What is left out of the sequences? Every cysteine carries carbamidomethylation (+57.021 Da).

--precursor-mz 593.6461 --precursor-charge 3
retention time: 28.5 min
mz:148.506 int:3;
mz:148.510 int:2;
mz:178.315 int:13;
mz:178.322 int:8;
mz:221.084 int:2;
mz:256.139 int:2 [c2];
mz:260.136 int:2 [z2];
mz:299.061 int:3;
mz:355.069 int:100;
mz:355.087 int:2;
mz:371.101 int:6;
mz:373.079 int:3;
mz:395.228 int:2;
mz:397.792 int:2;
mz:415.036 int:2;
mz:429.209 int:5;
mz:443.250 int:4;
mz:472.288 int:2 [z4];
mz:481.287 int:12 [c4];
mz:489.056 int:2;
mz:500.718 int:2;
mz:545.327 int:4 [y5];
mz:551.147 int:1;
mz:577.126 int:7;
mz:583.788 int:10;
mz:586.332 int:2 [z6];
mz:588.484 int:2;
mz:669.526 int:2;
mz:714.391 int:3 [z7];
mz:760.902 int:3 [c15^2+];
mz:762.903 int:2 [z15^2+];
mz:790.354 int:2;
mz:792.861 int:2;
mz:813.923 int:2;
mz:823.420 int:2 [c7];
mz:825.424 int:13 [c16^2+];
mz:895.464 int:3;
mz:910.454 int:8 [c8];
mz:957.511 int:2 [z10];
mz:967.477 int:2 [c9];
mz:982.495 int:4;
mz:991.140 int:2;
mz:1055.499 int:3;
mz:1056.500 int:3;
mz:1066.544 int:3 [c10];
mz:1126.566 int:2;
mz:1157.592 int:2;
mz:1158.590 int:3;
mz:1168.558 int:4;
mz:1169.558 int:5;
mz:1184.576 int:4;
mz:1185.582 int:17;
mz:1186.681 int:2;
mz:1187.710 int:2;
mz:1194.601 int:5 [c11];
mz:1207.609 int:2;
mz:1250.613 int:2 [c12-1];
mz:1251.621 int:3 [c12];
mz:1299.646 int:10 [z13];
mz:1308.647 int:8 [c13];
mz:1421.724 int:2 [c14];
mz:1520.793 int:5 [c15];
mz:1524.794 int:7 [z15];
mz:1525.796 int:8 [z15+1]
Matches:
1) HTKPNPMSGVQGGIVEK (prob. 99%)
Monoisotopic mass: 1777.9145 Da | Error: +1.1 ppm | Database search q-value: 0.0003 | Neutral mass: 1777.916 Da | Residues whose order the peaks leave open: H1-T2, K3-P4, N5-M7

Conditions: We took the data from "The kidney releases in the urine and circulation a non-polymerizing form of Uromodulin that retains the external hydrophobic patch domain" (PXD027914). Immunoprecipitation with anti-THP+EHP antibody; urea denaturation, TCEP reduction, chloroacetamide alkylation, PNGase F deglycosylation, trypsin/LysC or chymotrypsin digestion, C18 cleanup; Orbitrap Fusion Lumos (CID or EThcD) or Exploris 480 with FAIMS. Proteins were proteolysed with trypsin. Fragmentation was carried out by EThcD.